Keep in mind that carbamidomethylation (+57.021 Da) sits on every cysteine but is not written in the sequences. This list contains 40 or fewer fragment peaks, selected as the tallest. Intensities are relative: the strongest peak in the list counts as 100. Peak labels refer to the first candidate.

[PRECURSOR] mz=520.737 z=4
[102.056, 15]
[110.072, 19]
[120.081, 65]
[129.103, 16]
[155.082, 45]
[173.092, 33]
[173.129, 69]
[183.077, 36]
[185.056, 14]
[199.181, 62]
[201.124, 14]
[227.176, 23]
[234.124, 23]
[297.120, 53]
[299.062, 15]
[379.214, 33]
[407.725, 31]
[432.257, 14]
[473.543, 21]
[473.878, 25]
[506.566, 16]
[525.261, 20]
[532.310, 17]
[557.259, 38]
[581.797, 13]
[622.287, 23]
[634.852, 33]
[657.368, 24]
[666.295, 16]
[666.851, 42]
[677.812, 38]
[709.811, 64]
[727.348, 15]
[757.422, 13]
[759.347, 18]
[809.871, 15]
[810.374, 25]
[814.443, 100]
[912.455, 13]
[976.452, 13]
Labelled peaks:
y3 +KER: 432.26
y5 +PQ: 657.37
y8 +GDM[Oxidation]: 976.45
y9++ +H: 557.26
y11++ +SM: 666.30
y12++ +S: 709.81
y12+++: 473.54
y13++ +V: 759.35
y13+++: 506.57
y14++ +T: 809.87
y8-CH4SO: 912.46
y9-CH4SO++: 525.26
y12-CH4SO++: 677.81
y13-CH4SO++: 727.35
b2-H2O: 183.08
b3-H2O: 297.12
a1: 102.06
a2: 173.09
immonium H: 110.07
immonium F: 120.08
y12+++ iso1: 473.88
y14++ iso1: 810.37
Likeliest peptide: EANFTVSSMHGDM[Oxidation]PQKER
Probability: 90%
Other possibilities: nothing close
PTMs: oxidation on M13; Calculated monoisotopic mass: 2078.9150 Da; Explained intensity: 50%; Bonds covered: 8 of 17; Source protein: Eukaryotic initiation factor 4A-III (EIF4A3, P38919); Residues: 299-316; Taxon: Homo sapiens; Measured neutral mass: 2078.919 Da; Order not fixed by the main ion series: E1-F4, S8-M9, G11-M13, P14-Q15, K16-R18

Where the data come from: The origin of the sample is Homo sapiens. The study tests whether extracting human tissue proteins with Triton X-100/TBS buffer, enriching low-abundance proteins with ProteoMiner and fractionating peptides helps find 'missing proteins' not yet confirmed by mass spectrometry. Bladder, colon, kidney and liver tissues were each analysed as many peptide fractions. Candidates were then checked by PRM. Experimental condition: material: bladder tissue; method: LC-MS/MS, Q Exactive HF. Enzyme: trypsin. The experiment used HCD for fragmentation.